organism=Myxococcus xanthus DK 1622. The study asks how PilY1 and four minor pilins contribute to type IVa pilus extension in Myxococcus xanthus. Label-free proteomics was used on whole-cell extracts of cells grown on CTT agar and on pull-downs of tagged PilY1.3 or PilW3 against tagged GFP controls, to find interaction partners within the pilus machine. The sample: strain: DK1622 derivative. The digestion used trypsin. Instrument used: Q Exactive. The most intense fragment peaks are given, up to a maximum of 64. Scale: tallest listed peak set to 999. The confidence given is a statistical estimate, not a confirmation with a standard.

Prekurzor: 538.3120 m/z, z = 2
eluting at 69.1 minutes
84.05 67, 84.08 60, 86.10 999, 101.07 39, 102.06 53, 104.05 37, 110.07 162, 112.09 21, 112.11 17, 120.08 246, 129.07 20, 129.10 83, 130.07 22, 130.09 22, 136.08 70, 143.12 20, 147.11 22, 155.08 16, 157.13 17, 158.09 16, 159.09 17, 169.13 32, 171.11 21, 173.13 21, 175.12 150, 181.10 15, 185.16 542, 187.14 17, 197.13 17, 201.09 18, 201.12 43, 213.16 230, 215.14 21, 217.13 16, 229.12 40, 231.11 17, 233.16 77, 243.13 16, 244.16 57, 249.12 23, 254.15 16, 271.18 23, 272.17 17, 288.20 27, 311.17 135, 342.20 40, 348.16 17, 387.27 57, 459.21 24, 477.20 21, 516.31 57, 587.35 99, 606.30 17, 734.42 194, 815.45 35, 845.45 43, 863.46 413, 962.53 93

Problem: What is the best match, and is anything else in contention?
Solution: IVEFAEVLR
ID confidence: confident, 99%

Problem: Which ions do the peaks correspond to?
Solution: 86.10 (immonium L/I), 185.16 (a2), 863.46 (y7), 120.08 (immonium F), 213.16 (b2), 734.42 (y6), 175.12 (y1), 587.35 (y5), 962.53 (y8), 84.05 (immonium E-H2O), 387.27 (y3), 516.31 (y4), 102.06 (immonium E), 201.12 (internal VE-CO), 845.45 (y7-H2O), 342.20 (b3), 229.12 (internal VE), 288.20 (y2), 271.18 (y2-NH3), 477.20 (internal EFAE), 112.09 (immonium R-NH3), 201.09 (internal AE), 348.16 (internal EFA), 158.09 (y1-NH3)

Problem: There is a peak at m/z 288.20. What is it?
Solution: The peak at m/z 288.20 belongs to y2, i.e. the last 2 residues (LR), charge 1+.